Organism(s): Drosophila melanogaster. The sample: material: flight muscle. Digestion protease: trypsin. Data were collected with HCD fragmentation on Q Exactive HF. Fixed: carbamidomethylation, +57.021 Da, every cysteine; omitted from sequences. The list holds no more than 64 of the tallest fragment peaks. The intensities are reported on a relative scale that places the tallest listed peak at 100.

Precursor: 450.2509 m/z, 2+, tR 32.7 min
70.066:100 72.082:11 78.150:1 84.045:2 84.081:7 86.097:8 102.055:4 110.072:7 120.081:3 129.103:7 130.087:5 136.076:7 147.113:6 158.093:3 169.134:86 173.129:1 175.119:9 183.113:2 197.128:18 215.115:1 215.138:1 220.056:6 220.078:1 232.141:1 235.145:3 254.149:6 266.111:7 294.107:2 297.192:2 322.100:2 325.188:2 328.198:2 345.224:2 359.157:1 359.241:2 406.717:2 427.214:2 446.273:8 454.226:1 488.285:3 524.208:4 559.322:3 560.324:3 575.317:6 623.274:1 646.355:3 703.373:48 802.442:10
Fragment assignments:
mz,ion
70.066,Imm-P
169.134,a2
703.373,y7
197.128,b2
72.082,Imm-V
802.442,y8
175.119,y1
446.273,y4
86.097,Imm-L/I
254.149,b3
575.317,y5
102.055,Imm-E
646.355,y6
158.093,y1-NH3
328.198,y3-NH3
297.192,a4
325.188,b4
84.045,Imm-E-H2O
345.224,y3
215.115,y2-NH3
359.157,internal GAET
232.141,y2
215.138,internal TL
454.226,b5
Rank 1: PVGAETLGR [99%]
Theoretical neutral mass: 898.4872 Da
Mass error: +0.0 ppm
Intensity explained: 79%
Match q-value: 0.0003
Precursor neutral mass: 898.487 Da
Termini: one end was not made by the enzyme
Order not fixed by the main ion series: none